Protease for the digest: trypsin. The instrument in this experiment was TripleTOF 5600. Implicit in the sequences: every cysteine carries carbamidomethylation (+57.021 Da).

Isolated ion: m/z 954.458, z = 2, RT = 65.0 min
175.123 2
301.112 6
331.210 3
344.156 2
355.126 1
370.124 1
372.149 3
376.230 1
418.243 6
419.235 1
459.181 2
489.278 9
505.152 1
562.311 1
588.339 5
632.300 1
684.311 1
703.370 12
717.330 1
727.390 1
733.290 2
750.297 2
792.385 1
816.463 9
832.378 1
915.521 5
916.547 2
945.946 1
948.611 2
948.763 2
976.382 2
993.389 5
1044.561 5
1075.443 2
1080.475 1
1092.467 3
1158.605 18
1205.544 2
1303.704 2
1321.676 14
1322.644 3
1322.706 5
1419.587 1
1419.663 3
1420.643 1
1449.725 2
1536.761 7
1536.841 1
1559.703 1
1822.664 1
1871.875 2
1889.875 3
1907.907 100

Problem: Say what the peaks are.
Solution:
b3	301.112
y3	331.210
a4	344.156
b4-NH3	355.126
b4	372.149
y4	418.243
b5	459.181
y5	489.278
y6	588.339
y7	703.370
b7-NH3	733.290
b7	750.297
y8	816.463
y9	915.521
p-NH3^2+	945.946
b9-NH3	976.382
b9	993.389
y10	1044.561
b10-NH3	1075.443
b10	1092.467
y11	1158.605
b11	1205.544
y12	1321.676
b13	1419.663
y13	1449.725
y14	1536.761
b15-H2O	1559.703
p	1907.907

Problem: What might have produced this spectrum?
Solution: ANDASQYNEVIDVASGVR
Match confidence: very strong, 99%
Other contenders: none

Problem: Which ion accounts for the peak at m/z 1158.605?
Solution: mz=1158.605; ion=y11; description=the last 11 residues (NEVIDVASGVR), charge 1+

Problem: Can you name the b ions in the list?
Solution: b3, b4, b5, b7, b9, b10, b11 and b13.

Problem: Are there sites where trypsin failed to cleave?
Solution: Zero missed sites.

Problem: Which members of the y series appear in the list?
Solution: y3, y4, y5, y6, y7, y8, y9, y10, y11, y12, y13 and y14.